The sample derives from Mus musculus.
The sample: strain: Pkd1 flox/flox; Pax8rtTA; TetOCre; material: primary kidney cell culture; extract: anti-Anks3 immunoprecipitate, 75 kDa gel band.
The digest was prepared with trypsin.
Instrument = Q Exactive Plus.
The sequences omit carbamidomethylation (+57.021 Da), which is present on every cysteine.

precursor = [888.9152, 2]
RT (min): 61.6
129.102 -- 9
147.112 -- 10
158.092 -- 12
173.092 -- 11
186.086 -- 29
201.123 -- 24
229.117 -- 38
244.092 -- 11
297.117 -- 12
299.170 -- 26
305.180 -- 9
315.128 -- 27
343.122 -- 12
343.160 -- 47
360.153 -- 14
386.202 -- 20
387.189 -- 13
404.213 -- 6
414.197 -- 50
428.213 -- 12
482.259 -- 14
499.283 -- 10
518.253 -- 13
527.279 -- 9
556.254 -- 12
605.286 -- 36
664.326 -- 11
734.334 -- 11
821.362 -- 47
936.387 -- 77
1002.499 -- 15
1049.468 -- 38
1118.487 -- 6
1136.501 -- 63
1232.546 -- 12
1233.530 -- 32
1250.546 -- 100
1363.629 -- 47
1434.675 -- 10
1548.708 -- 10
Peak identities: y1+ +K (147.112); y3+ +QE (404.213); y4+ +N (518.253); y5+ +S (605.286); y6+ +E (734.334); y7+ +S (821.362); y8+ +D (936.387); y9+ +I (1049.468); y10+ +S (1136.501); y11+ +N (1250.546); y12+ +L (1363.629); y13+ +A (1434.675); y14+ +N (1548.708); b2+ +VE (229.117); b3+ +N (343.160); b4+ +A (414.197); b5+ +L (527.279); y1-H2O+ (129.102); y3-H2O+ (386.202); y3-NH3+ (387.189); y10-H2O+ (1118.487); y11-H2O+ (1232.546); y11-NH3+ (1233.530); a2+ (201.123); a5+ (499.283); internal-NA-CO (158.092); internal-NA (186.086); internal-EN (244.092); internal-ENA-H2O (297.117); internal-NAL (299.170); internal-ENA (315.128); internal-ENAL (428.213)
Peptide candidates:
1. VENALNSIDSESNQEK, probability 0.99
Molecular formula: C71H117N21O32
Calculated monoisotopic mass: 1775.8174 Da
Error: -0.8 ppm
Explained intensity: 90%
Cleavages seen: 13 of 15
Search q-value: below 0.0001
Source protein: Protein Shroom4 (Shroom4, Q1W617)
Position in protein: 1371-1386
Taxon: Mus musculus
Precursor neutral mass: 1775.816 Da
Stretches of unproven order: V1-E2, Q14-E15